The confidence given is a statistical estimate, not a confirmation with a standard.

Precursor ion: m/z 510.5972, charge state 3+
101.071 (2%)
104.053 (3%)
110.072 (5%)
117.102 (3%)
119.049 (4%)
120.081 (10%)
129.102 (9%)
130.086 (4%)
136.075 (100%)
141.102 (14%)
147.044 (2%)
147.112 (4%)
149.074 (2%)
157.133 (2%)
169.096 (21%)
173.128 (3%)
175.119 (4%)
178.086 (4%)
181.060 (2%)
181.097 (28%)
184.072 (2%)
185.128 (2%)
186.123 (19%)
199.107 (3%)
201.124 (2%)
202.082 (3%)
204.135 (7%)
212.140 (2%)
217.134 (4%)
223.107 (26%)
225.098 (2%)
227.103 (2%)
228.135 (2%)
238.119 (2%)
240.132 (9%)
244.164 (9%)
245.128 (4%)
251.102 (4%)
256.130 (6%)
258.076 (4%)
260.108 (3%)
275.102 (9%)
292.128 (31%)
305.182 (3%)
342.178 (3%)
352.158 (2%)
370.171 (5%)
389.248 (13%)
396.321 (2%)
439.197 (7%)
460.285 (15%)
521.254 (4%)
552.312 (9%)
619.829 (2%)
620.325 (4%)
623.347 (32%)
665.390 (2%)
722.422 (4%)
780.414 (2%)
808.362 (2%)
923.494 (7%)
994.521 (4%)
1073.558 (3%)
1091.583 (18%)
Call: YQFPASNVYAK[+57.0215]GK, 90%
PTMs: carbamidomethylation on K11; Error: +1.5 ppm
Annotated peaks: 147.112 y1+; 204.135 y2+; 389.248 y3+; 460.285 y4+; 623.347 y5+; 722.422 y6+; 923.494 y8+; 994.521 y9+; 1091.583 y10+; 619.829 y11++; 292.128 b2+; 439.197 b3+; 808.362 b7+; 129.102 y1-H2O+; 130.086 y1-NH3+; 186.123 y2-H2O+; 1073.558 y10-H2O+; 275.102 b2-NH3+; 141.102 internal PA-CO; 169.096 internal PA; 184.072 internal SN-H2O; 202.082 internal SN; 217.134 internal FP-CO; 238.119 internal PAS-H2O; 245.128 internal FP; 256.130 internal PAS; 370.171 internal PASN; 101.071 Q immonium; 120.081 F immonium; 136.075 Y immonium

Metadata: The peptides come from proteins digested with trypsin. The instrument was Q Exactive. Peaks come from MaxQuant's processed lists, in which most multiply charged fragments are given as 1+.